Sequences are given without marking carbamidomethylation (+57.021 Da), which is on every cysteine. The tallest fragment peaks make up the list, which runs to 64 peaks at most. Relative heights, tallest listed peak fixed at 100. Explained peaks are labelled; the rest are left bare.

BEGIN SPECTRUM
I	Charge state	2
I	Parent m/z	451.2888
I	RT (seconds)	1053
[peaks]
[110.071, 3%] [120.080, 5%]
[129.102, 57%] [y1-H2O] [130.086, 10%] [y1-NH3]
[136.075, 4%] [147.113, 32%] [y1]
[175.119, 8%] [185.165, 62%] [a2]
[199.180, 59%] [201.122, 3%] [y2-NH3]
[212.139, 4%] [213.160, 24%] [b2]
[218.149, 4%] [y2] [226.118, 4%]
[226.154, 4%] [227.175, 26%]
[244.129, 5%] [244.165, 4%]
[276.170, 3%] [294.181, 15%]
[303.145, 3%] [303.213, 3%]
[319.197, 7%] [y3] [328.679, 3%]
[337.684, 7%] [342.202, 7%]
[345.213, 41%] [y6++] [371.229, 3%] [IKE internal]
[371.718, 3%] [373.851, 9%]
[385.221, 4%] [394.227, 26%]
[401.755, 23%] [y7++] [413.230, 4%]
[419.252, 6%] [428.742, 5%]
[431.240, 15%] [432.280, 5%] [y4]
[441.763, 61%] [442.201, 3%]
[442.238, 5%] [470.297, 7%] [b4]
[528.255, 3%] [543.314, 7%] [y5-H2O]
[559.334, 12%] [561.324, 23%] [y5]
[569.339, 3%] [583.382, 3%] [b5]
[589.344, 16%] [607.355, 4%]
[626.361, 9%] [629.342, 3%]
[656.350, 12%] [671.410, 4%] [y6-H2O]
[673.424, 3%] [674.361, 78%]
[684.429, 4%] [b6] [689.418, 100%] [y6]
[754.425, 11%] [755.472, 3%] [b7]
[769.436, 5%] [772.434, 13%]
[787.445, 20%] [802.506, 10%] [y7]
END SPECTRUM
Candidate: VIKEITAK
Chance of being right: 0.99
PTMs: none | Molecular formula: C41H76N10O12 | Precursor neutral mass: 900.563 Da | Order not fixed by the main ion series: none

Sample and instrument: Sample details: run type: standard. Fragmentation | HCD. Origin: chemical peptide synthesis.